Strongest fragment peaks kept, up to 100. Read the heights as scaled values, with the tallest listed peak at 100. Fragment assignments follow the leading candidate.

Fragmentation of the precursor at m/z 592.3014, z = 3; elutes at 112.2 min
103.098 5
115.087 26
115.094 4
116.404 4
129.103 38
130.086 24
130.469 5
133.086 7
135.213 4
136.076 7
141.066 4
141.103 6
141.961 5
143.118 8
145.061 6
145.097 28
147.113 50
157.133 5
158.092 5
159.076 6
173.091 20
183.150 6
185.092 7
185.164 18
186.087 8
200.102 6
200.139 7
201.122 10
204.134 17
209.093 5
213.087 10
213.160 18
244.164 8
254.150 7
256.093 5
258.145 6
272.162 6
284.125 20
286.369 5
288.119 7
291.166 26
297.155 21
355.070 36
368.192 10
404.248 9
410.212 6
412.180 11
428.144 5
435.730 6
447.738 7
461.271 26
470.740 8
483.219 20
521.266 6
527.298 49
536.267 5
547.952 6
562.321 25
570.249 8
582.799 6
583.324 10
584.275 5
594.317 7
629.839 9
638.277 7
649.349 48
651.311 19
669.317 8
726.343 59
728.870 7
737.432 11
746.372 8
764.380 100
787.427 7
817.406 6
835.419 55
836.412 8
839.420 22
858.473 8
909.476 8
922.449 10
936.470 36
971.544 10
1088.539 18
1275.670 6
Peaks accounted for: y1 +K (147.113); y2 +G (204.134); y3 +S (291.166); y4 +L (404.248); y5 +G (461.271); y6 +T (562.321); y7 +S (649.349); y8 +D (764.380); y9 +A (835.419); y10 +T (936.470); y16²⁺ (746.372); b2 +DP (213.087); b3 +A (284.125); b4 +Q (412.180); b5 +A (483.219); b6 +S (570.249); b7 +V (669.317); b8 +G (726.343); b9 +L (839.420); y1-H2O (129.103); y1-NH3 (130.086); y9-H2O (817.406); y12-H2O (1088.539); y13-H2O²⁺ (594.317); b7-H2O (651.311); b10-H2O (922.449); a2 (185.092); internal AS-H2O (141.066); internal SG (145.061); internal TA-CO (145.097); internal AS (159.076); internal TA (173.091); internal AQ (200.102); internal LS (201.122); internal GLT-H2O (254.150); internal ASV (258.145); internal GLT (272.162); internal TAD (288.119); internal PAQ (297.155); internal PAQA (368.192)
Best match: DPAQASVGLTADSTGLSGK
Chance of being right: 99%
Modifications: none
Formula: C73H123N21O30
Calculated mass: 1773.8745 Da
Intensity explained: 67%
Precursor neutral mass: 1773.882 Da

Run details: Derived from Homo sapiens. Protease: trypsin. Fragmentation was done with HCD.